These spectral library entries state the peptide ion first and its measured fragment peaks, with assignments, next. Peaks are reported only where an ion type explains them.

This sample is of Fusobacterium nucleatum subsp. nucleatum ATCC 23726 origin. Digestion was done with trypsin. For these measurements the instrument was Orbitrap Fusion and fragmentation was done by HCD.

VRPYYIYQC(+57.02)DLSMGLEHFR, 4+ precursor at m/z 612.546
```
1. mz=175.12, i=10.27, id=y1
2. mz=201.12, i=16.26, id=internal LS
3. mz=229.12, i=5.03, id=internal DL
4. mz=233.13, i=5.44, id=internal PY-CO
5. mz=239.15, i=23.82, id=b2-NH3
6. mz=256.18, i=13.26, id=b2
7. mz=261.12, i=4.85, id=internal PY
8. mz=276.07, i=23.44, id=internal C(+57.02)D
9. mz=292.13, i=12.98, id=internal YQ
10. mz=298.14, i=4.14, id=internal DLS-H2O
11. mz=316.15, i=3.92, id=internal DLS
12. mz=322.19, i=16.28, id=y2
13. mz=379.70, i=7.90, id=y6(2+)
14. mz=389.15, i=7.97, id=internal C(+57.02)DL
15. mz=424.19, i=4.51, id=internal PYY
16. mz=442.22, i=7.22, id=y3-NH3
17. mz=445.22, i=7.02, id=y7(2+)
18. mz=459.25, i=30.35, id=y3
19. mz=488.30, i=6.98, id=a4
20. mz=488.74, i=6.60, id=y8(2+)
21. mz=516.29, i=24.69, id=b4
22. mz=545.28, i=4.57, id=y9(2+)
23. mz=588.29, i=24.29, id=y4
24. mz=651.36, i=45.12, id=a5
25. mz=679.36, i=100.00, id=b5
26. mz=682.81, i=7.34, id=y11(2+)
27. mz=701.37, i=12.78, id=y5
28. mz=737.83, i=11.38, id=y12-H2O(2+)
29. mz=738.33, i=11.59, id=y12-NH3(2+)
30. mz=741.37, i=3.67, id=y6-NH3
31. mz=758.40, i=69.14, id=y6
32. mz=764.45, i=51.03, id=a6
33. mz=792.44, i=71.44, id=b6
34. mz=889.44, i=39.62, id=y7
35. mz=927.51, i=14.25, id=a7
36. mz=955.51, i=14.31, id=b7
37. mz=958.46, i=3.43, id=y8-H2O
38. mz=959.45, i=4.19, id=y8-NH3
39. mz=976.47, i=63.18, id=y8
40. mz=1083.57, i=5.82, id=b8
41. mz=1089.55, i=18.93, id=y9
42. mz=1204.58, i=17.15, id=y10
43. mz=1364.61, i=11.85, id=y11
```
Confidence: 99%

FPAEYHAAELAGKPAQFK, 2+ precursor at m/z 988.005
```
1. mz=169.10, i=13.59, id=internal PA
2. mz=186.12, i=12.95, id=internal GK
3. mz=209.10, i=11.34, id=internal HA
4. mz=217.13, i=12.10, id=a2
5. mz=245.13, i=13.00, id=b2
6. mz=294.18, i=13.00, id=y2
7. mz=297.16, i=41.06, id=internal PAQ
8. mz=298.14, i=24.96, id=internal PAE
9. mz=301.13, i=11.83, id=internal YH
10. mz=316.17, i=11.64, id=b3
11. mz=372.17, i=8.57, id=internal YHA
12. mz=404.23, i=9.83, id=y3-H2O
13. mz=405.21, i=14.50, id=y3-NH3
14. mz=409.18, i=7.64, id=internal HAAE
15. mz=417.21, i=8.80, id=a4
16. mz=422.24, i=8.72, id=y3
17. mz=430.17, i=8.58, id=internal EYH
18. mz=444.23, i=12.59, id=internal PAQF
19. mz=445.21, i=24.16, id=b4
20. mz=461.20, i=16.38, id=internal PAEY
21. mz=493.28, i=7.74, id=y4
22. mz=501.21, i=7.43, id=internal AEYH
23. mz=580.28, i=17.70, id=a5
24. mz=590.33, i=100.00, id=y5
25. mz=598.26, i=12.78, id=internal PAEYH
26. mz=608.27, i=11.43, id=b5
27. mz=669.30, i=14.06, id=internal PAEYHA
28. mz=684.38, i=7.54, id=y13(2+)
29. mz=717.34, i=21.19, id=a6
30. mz=718.43, i=10.44, id=y6
31. mz=745.33, i=27.17, id=b6
32. mz=775.45, i=21.70, id=y7
33. mz=788.38, i=12.89, id=a7
34. mz=816.37, i=24.12, id=b7
35. mz=846.49, i=19.02, id=y8
36. mz=887.41, i=13.46, id=b8
37. mz=914.48, i=9.62, id=y17(2+)
38. mz=959.57, i=14.72, id=y9
39. mz=1016.45, i=25.17, id=b9
40. mz=1088.61, i=12.92, id=y10
41. mz=1129.53, i=15.73, id=b10
42. mz=1159.65, i=23.96, id=y11
43. mz=1200.57, i=14.06, id=b11
44. mz=1230.69, i=29.20, id=y12
45. mz=1257.59, i=10.55, id=b12
46. mz=1367.74, i=19.76, id=y13
47. mz=1385.69, i=9.67, id=b13
48. mz=1530.81, i=7.62, id=y14
```
Confidence: 99%

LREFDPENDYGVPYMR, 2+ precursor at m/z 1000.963
```
1. mz=158.09, i=1.06, id=y1-NH3
2. mz=175.12, i=9.14, id=y1
3. mz=227.10, i=1.36, id=internal PE
4. mz=233.13, i=2.78, id=internal PY-CO
5. mz=253.17, i=10.26, id=b2-NH3
6. mz=261.12, i=3.89, id=internal PY
7. mz=270.19, i=3.57, id=b2
8. mz=289.13, i=3.59, id=y2-NH3
9. mz=306.16, i=1.90, id=y2
10. mz=341.15, i=1.39, id=internal PEN
11. mz=371.24, i=1.45, id=a3
12. mz=382.21, i=4.21, id=b3-NH3
13. mz=392.16, i=1.35, id=internal PYM
14. mz=399.24, i=2.40, id=b3
15. mz=456.17, i=2.41, id=internal DPEN
16. mz=518.31, i=1.93, id=a4
17. mz=546.30, i=2.42, id=b4
18. mz=549.25, i=9.99, id=y4-NH3
19. mz=566.28, i=12.19, id=y4
20. mz=644.31, i=3.02, id=b5-NH3
21. mz=661.33, i=100.00, id=b5
22. mz=665.34, i=1.28, id=y5
23. mz=676.26, i=1.01, id=internal PENDYG
24. mz=722.37, i=3.45, id=y6
25. mz=885.43, i=29.69, id=y7
26. mz=983.44, i=1.35, id=y8-NH3
27. mz=991.96, i=1.00, id=prec-H2O(2+)
28. mz=992.46, i=3.07, id=prec-NH3(2+)
29. mz=1114.50, i=4.84, id=y9
30. mz=1116.50, i=13.37, id=b9
31. mz=1243.54, i=1.26, id=y10
32. mz=1322.59, i=1.57, id=y11-H2O
33. mz=1323.57, i=2.61, id=y11-NH3
34. mz=1336.59, i=2.93, id=b11
35. mz=1340.60, i=57.81, id=y11
36. mz=1407.66, i=6.16, id=a12
37. mz=1435.65, i=4.72, id=b12
38. mz=1455.62, i=1.26, id=y12
39. mz=1456.62, i=1.29, id=y12 isotope
40. mz=1602.68, i=1.30, id=y13
41. mz=1731.73, i=1.76, id=y14
```
Confidence: 99%

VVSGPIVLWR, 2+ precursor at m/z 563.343
```
1. mz=155.08, i=4.38, id=internal GP
2. mz=158.09, i=2.66, id=y1-NH3
3. mz=171.15, i=79.25, id=a2
4. mz=175.12, i=17.20, id=y1
5. mz=183.15, i=11.94, id=internal PI-CO
6. mz=187.11, i=3.29, id=internal VS
7. mz=199.14, i=22.79, id=b2
8. mz=211.14, i=5.69, id=internal PI
9. mz=242.11, i=5.47, id=internal SGP
10. mz=268.17, i=3.30, id=b3-H2O
11. mz=286.18, i=2.39, id=b3
12. mz=310.21, i=3.53, id=internal PIV
13. mz=344.17, i=6.84, id=y2-NH3
14. mz=355.20, i=5.74, id=internal SGPI
15. mz=361.20, i=5.20, id=y2
16. mz=392.25, i=6.47, id=y6(2+)
17. mz=457.26, i=3.27, id=y3-NH3
18. mz=474.28, i=13.05, id=y3
19. mz=573.35, i=20.80, id=y4
20. mz=686.44, i=9.46, id=y5
21. mz=783.49, i=17.16, id=y6
22. mz=840.51, i=18.09, id=y7
23. mz=909.53, i=2.18, id=y8-H2O
24. mz=927.54, i=100.00, id=y8
25. mz=1026.61, i=5.94, id=y9
```
Confidence: 99%